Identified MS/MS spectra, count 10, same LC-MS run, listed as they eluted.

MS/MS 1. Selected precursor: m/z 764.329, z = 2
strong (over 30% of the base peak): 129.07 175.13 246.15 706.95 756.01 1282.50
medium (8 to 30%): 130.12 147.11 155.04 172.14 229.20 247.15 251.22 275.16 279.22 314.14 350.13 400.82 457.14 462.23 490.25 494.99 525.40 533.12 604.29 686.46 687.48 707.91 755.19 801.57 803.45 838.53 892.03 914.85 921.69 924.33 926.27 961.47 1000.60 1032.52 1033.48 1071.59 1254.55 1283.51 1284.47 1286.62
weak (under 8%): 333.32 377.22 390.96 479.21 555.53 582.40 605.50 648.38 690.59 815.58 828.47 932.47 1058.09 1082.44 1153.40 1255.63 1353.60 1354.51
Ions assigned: 175.13 = y1; 229.20 = y2-NH3; 246.15 = y2; 251.22 = a2; 279.22 = b2; 350.13 = b3; 479.21 = b4; 525.40 = y10++; 604.29 = y6; 706.95 = y13++; 755.19 = prec-H2O++; 924.33 = b8; 961.47 = y9-NH3; 1032.52 = y10-NH3; 1033.48 = y10-NH3 isotope; 1082.44 = b10; 1153.40 = b11; 1254.55 = a12; 1282.50 = b12; 1283.51 = b12 isotope; 1353.60 = b13; 1354.51 = b13 isotope
Possible sequences:
1) DYAEACRDASAEAR | 90%
Organism: Homo sapiens
Precursor neutral mass: 1526.643 Da

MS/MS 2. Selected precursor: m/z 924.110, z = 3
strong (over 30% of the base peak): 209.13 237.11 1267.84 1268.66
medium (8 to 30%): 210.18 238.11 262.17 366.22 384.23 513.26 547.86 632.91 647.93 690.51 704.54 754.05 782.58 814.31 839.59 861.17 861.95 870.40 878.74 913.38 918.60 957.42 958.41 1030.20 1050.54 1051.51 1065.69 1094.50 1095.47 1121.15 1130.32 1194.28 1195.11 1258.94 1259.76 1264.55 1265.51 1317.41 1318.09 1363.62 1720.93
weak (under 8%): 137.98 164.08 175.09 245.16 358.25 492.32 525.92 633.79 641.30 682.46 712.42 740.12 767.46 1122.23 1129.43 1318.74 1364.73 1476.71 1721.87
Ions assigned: 175.09 = y1; 209.13 = a2; 237.11 = b2; 245.16 = y2-NH3; 262.17 = y2; 366.22 = b3-H2O; 384.23 = b3; 492.32 = y4; 513.26 = b4; 525.92 = b9++; 547.86 = y9++; 632.91 = y11++; 641.30 = b5; 647.93 = b11++; 682.46 = y12++; 704.54 = b12++; 712.42 = b6; 754.05 = b13++; 767.46 = y6; 782.58 = b14++; 861.17 = y15++; 870.40 = y7; 878.74 = y23+++; 913.38 = b8; 957.42 = y8; 958.41 = y8 isotope; 1030.20 = y18++; 1050.54 = b9; 1051.51 = b9 isotope; 1065.69 = y19++; 1094.50 = y9; 1095.47 = y9 isotope; 1194.28 = y21++; 1264.55 = y11; 1265.51 = y11 isotope; 1267.84 = y22++; 1317.41 = y23++; 1363.62 = y12; 1364.73 = y12 isotope; 1476.71 = y13; 1720.93 = y15; 1721.87 = y15 isotope
Possible sequences:
1) HVFEQASNHPFLVGLHSCFQTESR | 90%
Organism: Homo sapiens
Precursor neutral mass: 2769.308 Da

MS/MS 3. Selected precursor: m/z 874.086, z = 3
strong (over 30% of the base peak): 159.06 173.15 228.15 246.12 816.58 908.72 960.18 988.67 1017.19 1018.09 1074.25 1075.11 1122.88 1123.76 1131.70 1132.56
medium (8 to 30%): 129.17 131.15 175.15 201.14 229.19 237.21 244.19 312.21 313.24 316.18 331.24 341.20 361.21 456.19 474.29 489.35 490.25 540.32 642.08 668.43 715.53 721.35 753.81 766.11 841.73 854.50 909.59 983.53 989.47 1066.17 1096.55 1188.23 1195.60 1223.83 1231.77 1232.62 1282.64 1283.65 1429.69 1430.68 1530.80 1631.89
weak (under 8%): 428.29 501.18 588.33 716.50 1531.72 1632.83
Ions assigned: 131.15 = a2; 159.06 = b2; 175.15 = y1; 228.15 = b3-H2O; 246.12 = b3; 312.21 = y2; 331.24 = a4; 341.20 = b4-H2O; 456.19 = b5-H2O; 474.29 = b5; 540.32 = y4; 588.33 = b6; 642.08 = y11++; 668.43 = y5; 715.53 = y12++; 753.81 = b16-H2O++; 766.11 = y13++; 816.58 = y14++; 854.50 = y7; 908.72 = y16++; 960.18 = y17++; 983.53 = y8; 988.67 = y18++; 1017.19 = y19++; 1074.25 = y20++; 1096.55 = y9; 1131.70 = y21++; 1188.23 = y22++; 1195.60 = y10; 1223.83 = b24++; 1231.77 = y23++; 1282.64 = y11; 1283.65 = y11 isotope; 1429.69 = y12; 1430.68 = y12 isotope; 1530.80 = y13; 1531.72 = y13 isotope; 1631.89 = y14; 1632.83 = y14 isotope
Possible sequences:
1) SASLDNGGCALTTFSVLEGEKNNHR | 90%
Organism: Homo sapiens
Precursor neutral mass: 2619.236 Da

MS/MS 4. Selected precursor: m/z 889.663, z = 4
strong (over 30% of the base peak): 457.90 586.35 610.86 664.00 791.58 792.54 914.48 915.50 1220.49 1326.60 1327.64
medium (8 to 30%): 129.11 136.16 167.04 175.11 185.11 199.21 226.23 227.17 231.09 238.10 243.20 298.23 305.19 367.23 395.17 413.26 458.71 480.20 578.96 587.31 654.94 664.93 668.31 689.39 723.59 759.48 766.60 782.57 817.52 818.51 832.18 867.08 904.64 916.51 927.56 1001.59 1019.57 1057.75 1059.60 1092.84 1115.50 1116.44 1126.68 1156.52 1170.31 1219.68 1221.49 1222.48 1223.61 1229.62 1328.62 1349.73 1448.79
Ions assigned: 129.11 = y1-H2O; 231.09 = y2-NH3; 243.20 = b2; 305.19 = y3; 457.90 = y10++; 480.20 = b5-H2O; 586.35 = y6; 587.31 = y6 isotope; 664.00 = y16++; 689.39 = y7; 782.57 = y19-H2O++; 791.58 = y19++; 817.52 = y9; 818.51 = y9 isotope; 914.48 = y10; 915.50 = y10 isotope; 1001.59 = y11; 1115.50 = y13; 1116.44 = y13 isotope; 1229.62 = y15; 1326.60 = y16
Possible sequences:
1) [+42.0106]-AEPSAATQSHSISSSSFGAEPSAPGGGGSPGACPALGTK | 90%
Organism: Homo sapiens
Precursor neutral mass: 3554.623 Da

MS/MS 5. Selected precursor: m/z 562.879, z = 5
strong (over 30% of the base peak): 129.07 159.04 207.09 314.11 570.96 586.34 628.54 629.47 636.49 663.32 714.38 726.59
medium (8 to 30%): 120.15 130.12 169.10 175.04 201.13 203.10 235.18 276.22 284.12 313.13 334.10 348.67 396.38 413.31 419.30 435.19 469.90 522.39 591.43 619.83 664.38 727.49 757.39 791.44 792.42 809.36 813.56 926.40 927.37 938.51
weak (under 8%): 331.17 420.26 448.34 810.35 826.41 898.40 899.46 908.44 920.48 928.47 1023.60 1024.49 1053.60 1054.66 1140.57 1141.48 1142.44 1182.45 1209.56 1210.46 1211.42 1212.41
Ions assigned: 120.15 = imm(F); 159.04 = imm(W); 175.04 = y1; 203.10 = b2; 313.13 = b3-H2O; 314.11 = b3-NH3; 331.17 = b3; 348.67 = b7++; 396.38 = y6++ or b8-H2O++; 435.19 = y3; 570.96 = y9++; 628.54 = b12++; 636.49 = y10++; 663.32 = y5; 664.38 = y5 isotope; 791.44 = y6; 809.36 = b8; 810.35 = b8 isotope; 938.51 = y7; 1053.60 = y8; 1140.57 = y9; 1141.48 = a11
Possible sequences:
1) DSKPPGNLKECSPWMSDFKVEFLR | 90%
Organism: Homo sapiens
Precursor neutral mass: 2809.359 Da

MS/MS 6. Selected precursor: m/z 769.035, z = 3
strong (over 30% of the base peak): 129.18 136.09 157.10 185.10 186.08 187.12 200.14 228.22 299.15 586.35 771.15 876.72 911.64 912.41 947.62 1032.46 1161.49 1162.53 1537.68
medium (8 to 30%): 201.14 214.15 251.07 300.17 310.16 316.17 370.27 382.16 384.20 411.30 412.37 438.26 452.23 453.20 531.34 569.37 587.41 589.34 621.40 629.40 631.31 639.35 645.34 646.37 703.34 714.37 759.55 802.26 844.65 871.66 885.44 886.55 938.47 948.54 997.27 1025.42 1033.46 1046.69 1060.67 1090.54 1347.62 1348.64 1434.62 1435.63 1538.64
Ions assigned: 129.18 = y1-H2O; 157.10 = a2; 185.10 = b2; 200.14 = y2-H2O; 299.15 = b3; 384.20 = a4; 412.37 = b4; 452.23 = y4; 589.34 = y5; 703.34 = y6; 802.26 = y7 or b15++; 876.72 = y15++; 912.41 = y16++; 938.47 = y17-H2O++; 947.62 = y17++; 1032.46 = y9; 1033.46 = y9 isotope; 1161.49 = y10; 1162.53 = y10 isotope; 1347.62 = y11; 1348.64 = y11 isotope; 1434.62 = y12; 1435.63 = y12 isotope; 1537.68 = y13; 1538.64 = y13 isotope
Possible sequences:
1) LANLAATICSWEDDVNHSFAK | 90%
Organism: Homo sapiens
Precursor neutral mass: 2304.083 Da

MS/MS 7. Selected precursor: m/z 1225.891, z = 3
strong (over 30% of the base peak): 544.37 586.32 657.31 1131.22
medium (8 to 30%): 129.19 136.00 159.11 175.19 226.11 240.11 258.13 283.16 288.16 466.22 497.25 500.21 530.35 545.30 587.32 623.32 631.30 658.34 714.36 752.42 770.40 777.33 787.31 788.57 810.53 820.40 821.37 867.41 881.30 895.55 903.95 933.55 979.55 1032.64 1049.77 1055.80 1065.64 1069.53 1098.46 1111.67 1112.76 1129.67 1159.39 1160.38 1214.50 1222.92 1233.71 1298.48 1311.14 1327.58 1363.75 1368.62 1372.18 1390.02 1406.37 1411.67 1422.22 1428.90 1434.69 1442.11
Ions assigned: 136.00 = imm(Y); 159.11 = imm(W); 175.19 = y1; 544.37 = y5; 545.30 = y5 isotope; 657.31 = y6; 658.34 = y6 isotope; 810.53 = b15++; 820.40 = y7; 821.37 = y7 isotope; 933.55 = y8; 979.55 = y16++; 1032.64 = y9; 1214.50 = b12; 1372.18 = b24++; 1428.90 = b25++
Possible sequences:
1) QGMSHGELSSEAYNQVWEECYSQVLYLPGQSR | 90%
Organism: Homo sapiens
Precursor neutral mass: 3674.651 Da

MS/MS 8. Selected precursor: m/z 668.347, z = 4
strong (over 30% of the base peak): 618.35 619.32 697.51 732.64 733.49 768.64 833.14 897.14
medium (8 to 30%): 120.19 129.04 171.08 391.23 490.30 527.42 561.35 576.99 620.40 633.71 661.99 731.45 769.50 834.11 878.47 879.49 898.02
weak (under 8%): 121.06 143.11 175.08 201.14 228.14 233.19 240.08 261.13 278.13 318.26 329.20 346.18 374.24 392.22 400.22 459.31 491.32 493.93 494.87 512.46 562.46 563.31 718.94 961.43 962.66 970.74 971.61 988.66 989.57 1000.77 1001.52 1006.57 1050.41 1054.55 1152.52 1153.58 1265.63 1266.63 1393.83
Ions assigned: 120.19 = imm(F); 143.11 = a2; 171.08 = b2; 175.08 = y1; 261.13 = y2-NH3; 278.13 = y2; 318.26 = b3; 374.24 = y3-NH3; 391.23 = y3; 392.22 = y3 isotope; 490.30 = y4; 491.32 = y4 isotope; 527.42 = b9++; 561.35 = y5; 562.46 = y5 isotope; 576.99 = b10++; 618.35 = y6; 619.32 = y6 isotope; 633.71 = b11++; 661.99 = b12++; 697.51 = b13++; 731.45 = y7; 732.64 = b14++; 768.64 = b15++; 833.14 = b16++; 878.47 = y8; 879.49 = y8 isotope; 897.14 = b17++; 970.74 = b18++; 1006.57 = y9; 1152.52 = b10; 1265.63 = b11; 1266.63 = b11 isotope; 1393.83 = b13
Possible sequences:
1) AVFWHSSTHVLGAAAEQFLGAVLCR | 90%
Organism: Homo sapiens
Precursor neutral mass: 2669.359 Da

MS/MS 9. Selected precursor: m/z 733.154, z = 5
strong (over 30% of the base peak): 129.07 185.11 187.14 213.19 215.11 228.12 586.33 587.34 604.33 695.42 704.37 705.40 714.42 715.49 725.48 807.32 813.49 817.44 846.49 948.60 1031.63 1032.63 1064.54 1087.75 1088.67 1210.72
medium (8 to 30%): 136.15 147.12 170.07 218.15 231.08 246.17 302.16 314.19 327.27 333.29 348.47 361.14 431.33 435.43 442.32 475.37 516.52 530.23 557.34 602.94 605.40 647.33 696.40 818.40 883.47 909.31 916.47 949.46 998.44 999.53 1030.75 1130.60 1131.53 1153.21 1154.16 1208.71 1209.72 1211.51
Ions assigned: 129.07 = y1-H2O; 136.15 = imm(Y); 147.12 = y1; 442.32 = b4; 516.52 = b9++; 557.34 = b5; 647.33 = y5; 704.37 = b6; 725.48 = y18+++; 807.32 = y20+++; 817.44 = b7; 818.40 = b7 isotope; 883.47 = y7; 916.47 = b8; 948.60 = y16++; 998.44 = y8; 1031.63 = b9; 1032.63 = b9 isotope; 1087.75 = y18++; 1130.60 = b10; 1131.53 = b10 isotope; 1153.21 = y19++; 1208.71 = y10
Possible sequences:
1) LKAEDFIVDVINMDYGMQEKNPIDHVSFYCK | 90%
Organism: Homo sapiens
Precursor neutral mass: 3660.734 Da

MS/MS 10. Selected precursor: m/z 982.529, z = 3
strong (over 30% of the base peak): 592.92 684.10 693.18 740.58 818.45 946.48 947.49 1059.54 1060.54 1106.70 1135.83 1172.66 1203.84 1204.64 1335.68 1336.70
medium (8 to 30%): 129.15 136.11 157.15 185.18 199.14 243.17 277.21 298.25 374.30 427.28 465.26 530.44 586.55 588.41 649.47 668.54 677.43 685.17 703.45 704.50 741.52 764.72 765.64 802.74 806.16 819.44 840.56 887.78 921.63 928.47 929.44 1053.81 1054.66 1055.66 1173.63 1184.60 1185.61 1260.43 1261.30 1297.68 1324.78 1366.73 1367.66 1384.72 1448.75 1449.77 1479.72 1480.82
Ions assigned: 129.15 = y1-H2O; 136.11 = imm(Y); 157.15 = a2; 185.18 = b2; 298.25 = b3; 374.30 = y3; 427.28 = b4; 530.44 = y9++; 588.41 = y5; 592.92 = b10++; 649.47 = b11++ or a6; 668.54 = y11++; 677.43 = b6; 684.10 = b12-H2O++; 693.18 = b12++; 703.45 = y6; 704.50 = y6 isotope; 740.58 = b13-H2O++; 806.16 = b14++; 818.45 = y7; 819.44 = y7 isotope; 840.56 = b7; 887.78 = b15++; 928.47 = y8-H2O; 929.44 = y8-NH3; 946.48 = y8; 947.49 = y8 isotope; 1053.81 = y18++; 1059.54 = y9; 1060.54 = y9 isotope; 1172.66 = y10; 1173.63 = y10 isotope; 1184.60 = b10; 1185.61 = b10 isotope; 1203.84 = y20++; 1260.43 = y21++; 1297.68 = b11; 1324.78 = y22++; 1335.68 = y11; 1336.70 = y11 isotope; 1366.73 = b12-H2O; 1384.72 = b12; 1448.75 = y12; 1449.77 = y12 isotope
Possible sequences:
1) AILELHYSQELSLLYLLQDDVDRAK | 99%
Molecular formula: C133H213N33O42
Bonds covered: 18 of 24
Organism: Homo sapiens
Precursor neutral mass: 2944.565 Da

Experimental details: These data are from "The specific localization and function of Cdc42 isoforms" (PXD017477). Organism of origin: Homo sapiens. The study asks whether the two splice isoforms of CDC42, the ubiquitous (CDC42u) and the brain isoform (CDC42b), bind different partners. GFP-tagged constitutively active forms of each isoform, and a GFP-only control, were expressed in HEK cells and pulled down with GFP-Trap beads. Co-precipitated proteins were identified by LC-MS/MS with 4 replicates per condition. Recorded for this sample: strain: HEK; material: cell lysate; extract: GFP-Trap immunoprecipitation, on-bead trypsin/LysC digest; time: 2 days after transfection. Digestion enzyme: trypsin. Tandem mass spectra were obtained on Orbitrap Fusion by means of HCD fragmentation. The fragment scans are low resolution (about ±0.5 m/z).